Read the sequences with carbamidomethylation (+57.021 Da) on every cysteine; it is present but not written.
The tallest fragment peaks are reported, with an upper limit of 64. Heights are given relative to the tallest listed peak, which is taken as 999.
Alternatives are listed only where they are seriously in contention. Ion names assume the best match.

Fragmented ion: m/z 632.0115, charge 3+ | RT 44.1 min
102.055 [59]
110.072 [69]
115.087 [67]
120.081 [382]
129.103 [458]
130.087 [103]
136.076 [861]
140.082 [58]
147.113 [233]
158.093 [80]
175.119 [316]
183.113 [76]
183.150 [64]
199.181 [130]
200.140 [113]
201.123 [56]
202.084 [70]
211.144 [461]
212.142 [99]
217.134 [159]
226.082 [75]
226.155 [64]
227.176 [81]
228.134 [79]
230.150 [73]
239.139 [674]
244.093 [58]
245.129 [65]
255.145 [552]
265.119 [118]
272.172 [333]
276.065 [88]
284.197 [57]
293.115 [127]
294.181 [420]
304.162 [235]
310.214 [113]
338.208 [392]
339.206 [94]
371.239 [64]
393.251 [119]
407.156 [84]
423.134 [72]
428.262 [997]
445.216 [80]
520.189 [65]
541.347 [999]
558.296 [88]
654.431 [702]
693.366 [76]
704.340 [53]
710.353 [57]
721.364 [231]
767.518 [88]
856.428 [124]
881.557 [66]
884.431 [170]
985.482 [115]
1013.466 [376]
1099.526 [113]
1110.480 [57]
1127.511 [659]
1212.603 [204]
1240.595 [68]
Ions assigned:
541.35	y5
428.26	y4
136.08	imm Y
654.43	y6
1127.51	b9
255.15	y2-NH3
1013.47	b8
272.17	y2
175.12	y1
721.36	b6
1212.60	a10
884.43	b7
199.18	internal-IL-CO
293.12	internal-YE
856.43	a7
265.12	internal-YE-CO
200.14	internal-NI-CO
558.30	b5
767.52	y7
407.16	internal-YEN
227.18	internal-IL
158.09	y1-NH3
445.22	b4
228.13	internal-NI
693.37	a6
226.08	internal-EN-H2O
202.08	b2
1240.60	b10
881.56	y8
371.24	y3
102.06	imm E
244.09	internal-EN
284.20	internal-LLG
1110.48	b9-NH3
704.34	b6-NH3
First choice: NSSRIYYENILLGVPR, probability 0.99
Chemical formula: C85H136N24O25; Error: +1.0 ppm; Intensity explained: 62%; Bonds covered: 13 of 15

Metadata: Sample conditions: run type: standard. Frag. method: HCD. The sample consists of synthetic peptides.